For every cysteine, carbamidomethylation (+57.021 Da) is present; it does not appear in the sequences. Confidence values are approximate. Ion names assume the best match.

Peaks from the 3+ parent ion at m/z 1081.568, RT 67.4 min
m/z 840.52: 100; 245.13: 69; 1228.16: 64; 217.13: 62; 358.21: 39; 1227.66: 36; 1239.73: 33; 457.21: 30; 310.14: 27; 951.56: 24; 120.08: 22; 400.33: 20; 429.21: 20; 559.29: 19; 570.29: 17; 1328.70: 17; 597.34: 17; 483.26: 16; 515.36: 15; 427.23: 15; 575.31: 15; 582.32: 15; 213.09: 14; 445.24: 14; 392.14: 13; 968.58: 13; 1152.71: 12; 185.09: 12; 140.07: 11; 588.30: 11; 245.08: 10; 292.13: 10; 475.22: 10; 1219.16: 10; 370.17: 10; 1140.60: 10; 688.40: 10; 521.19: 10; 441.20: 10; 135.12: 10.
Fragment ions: imm(F) (120.08), y1-H2O (135.12), b2-H2O (213.09), int(PF-CO) (217.13), int(ED) (245.08), int(PF) (245.13), b3-H2O (310.14), int(PFL) (358.21), int(NPGT) (370.17), int(FED) (392.14), y3 (400.33), int(PEVD) (441.20), int(PFLS) (445.24), b4-H2O (457.21), b4 (475.22), int(PGTNL) (483.26), y4 (515.36), int(FEDE) (521.19), int(PFLSN) (559.29), b5-H2O (570.29), int(PEVDK(+6)) (575.31), int(PGTNLV) (582.32), b5 (588.30), int(PEVDK(+6)L) (688.40), y7 (840.52), y8-NH3 (951.56), y8 (968.58), y10 (1152.71), y22-NH3 2+ (1219.16), y22 2+ (1227.66), y22 2+ isotope (1228.16), y11 (1239.73)
Suggested sequence: ETPFLSNPGTNLVFEDEISALQPEVDK(+6)LK(+6)
How sure: 0.90
Modified residues: a heavy SILAC label on K27 and a heavy SILAC label on K29; Chemical formula: C133[13C]12H228N34O49; Theoretical neutral mass: 3241.6797 Da; Share of listed intensity explained: 87%; Backbone bonds with an ion: 9 of 28; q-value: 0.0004; Measured neutral mass: 3241.682 Da

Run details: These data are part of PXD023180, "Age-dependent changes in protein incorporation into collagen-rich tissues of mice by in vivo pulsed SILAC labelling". Sample from Mus musculus. Protein digestion was performed with trypsin. Tandem mass spectra were obtained by HCD.